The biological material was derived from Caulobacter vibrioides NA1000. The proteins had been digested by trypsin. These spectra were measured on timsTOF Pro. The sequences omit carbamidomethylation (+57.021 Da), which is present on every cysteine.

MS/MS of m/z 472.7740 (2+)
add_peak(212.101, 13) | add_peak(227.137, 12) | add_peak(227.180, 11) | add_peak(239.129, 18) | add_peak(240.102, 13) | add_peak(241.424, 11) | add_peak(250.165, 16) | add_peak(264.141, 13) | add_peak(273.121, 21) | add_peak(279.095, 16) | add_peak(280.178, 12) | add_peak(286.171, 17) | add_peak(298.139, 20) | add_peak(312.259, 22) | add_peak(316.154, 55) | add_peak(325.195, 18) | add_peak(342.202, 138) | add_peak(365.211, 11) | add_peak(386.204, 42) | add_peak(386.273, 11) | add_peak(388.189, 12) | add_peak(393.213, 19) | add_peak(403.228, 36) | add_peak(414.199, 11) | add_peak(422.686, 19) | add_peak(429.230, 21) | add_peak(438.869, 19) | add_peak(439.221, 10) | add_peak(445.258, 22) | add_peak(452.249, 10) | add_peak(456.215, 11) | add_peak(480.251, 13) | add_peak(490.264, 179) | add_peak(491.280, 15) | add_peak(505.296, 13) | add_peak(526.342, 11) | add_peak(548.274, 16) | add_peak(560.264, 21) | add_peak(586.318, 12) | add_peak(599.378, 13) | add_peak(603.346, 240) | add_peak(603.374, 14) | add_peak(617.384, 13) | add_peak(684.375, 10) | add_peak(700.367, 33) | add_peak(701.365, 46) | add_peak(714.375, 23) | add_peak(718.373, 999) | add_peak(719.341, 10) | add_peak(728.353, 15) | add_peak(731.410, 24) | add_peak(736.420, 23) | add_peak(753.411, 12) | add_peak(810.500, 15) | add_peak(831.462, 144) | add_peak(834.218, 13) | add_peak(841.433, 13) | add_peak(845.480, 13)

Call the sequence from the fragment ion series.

The precursor appears at m/z 472.7740 with charge 2+; its neutral mass is 943.533 Da.

y series read C-terminus first; origin at water plus a proton (19.018):
y? 403.228: +384.210 = a stretch of undetermined residues
y? 490.264: +87.036 = S
y? 603.346: +113.082 = L/I
y? 718.373: +115.027 = D
y? 831.462: +113.089 = L/I
Gap between the last y ion and the whole peptide (MH+): 113.08 = L/I

b series, reading in from the N-terminus, initial value a proton (1.007):
b2 227.180: +226.173 = a gap consistent with L/I + L/I
b3 342.202: +115.022 = D

These steps get as far as LLDLS[384.210 Da], leaving the gaps open. L is written for L/I.

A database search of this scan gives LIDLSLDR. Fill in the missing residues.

LDR weighs 384.212, for the gap of 384.210.
Calculated mass 943.534 Da; observed 943.533 Da.

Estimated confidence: 99%
Ion assignments:
227.180: b2+
273.121: y2-NH3+
342.202: b3+
386.204: y3-NH3+
403.228: y3+
490.264: y4+
586.318: y5-NH3+
603.346: y5+
700.367: y6-H2O+
718.373: y6+
831.462: y7+